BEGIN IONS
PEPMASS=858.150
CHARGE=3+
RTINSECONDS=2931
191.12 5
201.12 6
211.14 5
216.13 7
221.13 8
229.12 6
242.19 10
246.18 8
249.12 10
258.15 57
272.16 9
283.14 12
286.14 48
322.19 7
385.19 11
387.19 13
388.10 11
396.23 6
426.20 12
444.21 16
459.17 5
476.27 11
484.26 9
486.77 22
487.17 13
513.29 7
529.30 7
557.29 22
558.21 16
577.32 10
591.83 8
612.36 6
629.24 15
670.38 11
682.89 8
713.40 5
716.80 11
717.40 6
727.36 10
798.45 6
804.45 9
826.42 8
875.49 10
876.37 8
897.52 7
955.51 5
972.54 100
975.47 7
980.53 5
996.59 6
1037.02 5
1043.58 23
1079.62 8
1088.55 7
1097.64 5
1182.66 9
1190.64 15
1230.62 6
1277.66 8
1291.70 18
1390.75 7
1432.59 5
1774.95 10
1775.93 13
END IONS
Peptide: [+57.0215]-VETGILKPGMVVTFAPANLTTEVK
Certainty: 75%
Precursor neutral mass: 2571.428 Da
Explained peaks:
201.12: int(VT)
221.13: int(TF-CO)
229.12: int(EV)
242.19: int(LK)
246.18: y2
249.12: int(TF)
258.15: a2
272.16: int(TGI)
283.14: int(PAN)
286.14: b2
385.19: int(PGMV)
387.19: b3
396.23: int(PANL)
426.20: b4-H2O
444.21: b4
476.27: y4
484.26: int(PGMVV)
486.77: y9²⁺
513.29: y10-H2O²⁺
529.30: a5
557.29: b5
577.32: y5
591.83: b11²⁺
670.38: b6
682.89: b13-H2O²⁺
804.45: y7
875.49: y8
955.51: y9-NH3
972.54: y9
1043.58: y10
1182.66: b11
1190.64: y11
1291.70: y12
1390.75: y13
1774.95: y17

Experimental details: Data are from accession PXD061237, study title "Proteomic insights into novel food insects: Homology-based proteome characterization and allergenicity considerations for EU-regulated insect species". Six edible insect species were profiled by nanoflow LC-MS/MS to build homology-based protein databases and detect allergens. The design compares species rather than treatments. Sample conditions: material: dried whole insect powder. The protein sample was treated with trypsin for digestion. Mass spectrometer used: Q Exactive HF.